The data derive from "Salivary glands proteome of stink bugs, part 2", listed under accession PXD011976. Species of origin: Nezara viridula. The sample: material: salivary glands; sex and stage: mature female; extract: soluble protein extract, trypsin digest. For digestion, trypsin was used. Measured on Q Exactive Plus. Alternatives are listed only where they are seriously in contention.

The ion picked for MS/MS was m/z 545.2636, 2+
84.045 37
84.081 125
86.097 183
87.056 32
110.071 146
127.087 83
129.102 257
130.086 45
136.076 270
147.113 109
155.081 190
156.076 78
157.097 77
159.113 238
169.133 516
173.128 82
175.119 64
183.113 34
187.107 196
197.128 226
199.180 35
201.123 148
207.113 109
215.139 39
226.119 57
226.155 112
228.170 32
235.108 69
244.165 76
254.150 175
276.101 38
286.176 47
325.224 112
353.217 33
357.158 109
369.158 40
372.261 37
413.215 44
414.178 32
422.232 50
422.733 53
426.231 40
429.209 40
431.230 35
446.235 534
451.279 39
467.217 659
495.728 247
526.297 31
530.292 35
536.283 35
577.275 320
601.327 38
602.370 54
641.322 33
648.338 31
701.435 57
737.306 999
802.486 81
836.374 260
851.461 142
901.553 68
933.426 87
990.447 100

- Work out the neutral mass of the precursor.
  1088.513 Da. Working: subtract the proton mass 1.00728 from the m/z, then multiply by 2.

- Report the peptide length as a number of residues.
  Peptide length = 10 residues.

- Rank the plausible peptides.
  VGPVC[Carbamidomethyl]MPSSR
ID confidence: almost certain

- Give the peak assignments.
  GP-CO internal = 127.09; a2 = 129.10; GP internal = 155.08; b2 = 157.10; PV-CO internal = 169.13; y1 = 175.12; PV internal = 197.13; a3 = 226.16; b3 = 254.15; a4 = 325.22; b4 = 353.22; PVC[Carbamidomethyl] internal = 357.16; y6^2 = 369.16; GPVC[Carbamidomethyl] internal = 414.18; y4-NH3 = 429.21; y4 = 446.24; y8^2 = 467.22; y9^2 = 495.73; y5 = 577.28; y6 = 737.31; y7 = 836.37; y8 = 933.43; y9 = 990.45

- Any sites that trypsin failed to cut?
  No site was missed.

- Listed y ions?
  y1, y4, y5, y6, y7, y8 and y9.

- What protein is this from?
  Peptidase S1 domain-containing protein (NEZAVI_LOCUS10083, A0A9P0HG25), residues 133 to 142.

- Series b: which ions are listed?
  b2, b3 and b4.